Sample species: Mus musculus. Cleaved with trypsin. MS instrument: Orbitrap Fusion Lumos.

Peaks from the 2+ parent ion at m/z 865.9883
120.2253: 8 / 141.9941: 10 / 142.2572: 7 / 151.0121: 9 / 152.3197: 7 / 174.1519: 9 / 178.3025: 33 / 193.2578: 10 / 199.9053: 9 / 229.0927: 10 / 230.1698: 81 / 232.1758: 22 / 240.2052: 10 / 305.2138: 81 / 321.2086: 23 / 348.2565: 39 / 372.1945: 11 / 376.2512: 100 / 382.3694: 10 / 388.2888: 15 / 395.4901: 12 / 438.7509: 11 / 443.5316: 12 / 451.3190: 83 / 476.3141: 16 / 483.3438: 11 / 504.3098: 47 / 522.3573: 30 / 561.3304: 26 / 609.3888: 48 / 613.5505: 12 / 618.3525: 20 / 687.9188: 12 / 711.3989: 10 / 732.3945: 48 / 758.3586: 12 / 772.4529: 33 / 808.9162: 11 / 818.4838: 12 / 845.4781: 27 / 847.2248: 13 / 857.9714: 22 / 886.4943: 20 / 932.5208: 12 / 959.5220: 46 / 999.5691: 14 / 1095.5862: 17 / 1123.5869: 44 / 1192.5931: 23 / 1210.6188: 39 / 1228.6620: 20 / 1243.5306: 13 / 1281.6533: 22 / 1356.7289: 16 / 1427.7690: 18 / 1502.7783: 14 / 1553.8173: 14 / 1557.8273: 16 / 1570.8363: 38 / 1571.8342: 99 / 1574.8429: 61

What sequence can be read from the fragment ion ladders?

Precursor m/z = 865.9883, charge = 2+, neutral mass = 1729.962 Da.

Start at 19.018 (water plus a proton) and follow the y series from the C-terminus:
y1 451.3190: +432.3012 = K(+304.21)
y2 522.3573: +71.0383 = A
y3 609.3888: +87.0315 = S
y4 772.4529: +163.0641 = Y
y5 886.4943: +114.0414 = N
y6 999.5691: +113.0748 = L/I
Between the last y ion and the whole peptide (MH+): 731.40 = a gap of unknown composition

Beginning at a proton (1.007), read the b ions from the N-terminus:
b1 376.2512: +375.2439 = A with the terminal +304.21
b2 504.3098: +128.0586 = Q
b3 561.3304: +57.0206 = G
b4 618.3525: +57.0221 = G
b5 732.3945: +114.0420 = N
b6 845.4781: +113.0836 = L/I
b7 959.5220: +114.0439 = N

The assignment is (tmtpro)-AQGGNLNYSAK(tmtpro), and calculation gives its mass as 1729.961 Da. Caveat: nothing in these steps tells L from I.

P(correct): 99%
Fragment matches: 229.0927 is int(GGN), 305.2138 is tag ion, 348.2565 is a1, 376.2512 is b1, 451.3190 is y1, 476.3141 is a2, 504.3098 is b2, 522.3573 is y2, 561.3304 is b3, 609.3888 is y3, 618.3525 is b4, 732.3945 is b5, 772.4529 is y4, 845.4781 is b6, 886.4943 is y5, 959.5220 is b7, 999.5691 is y6, 1192.5931 is b9-NH3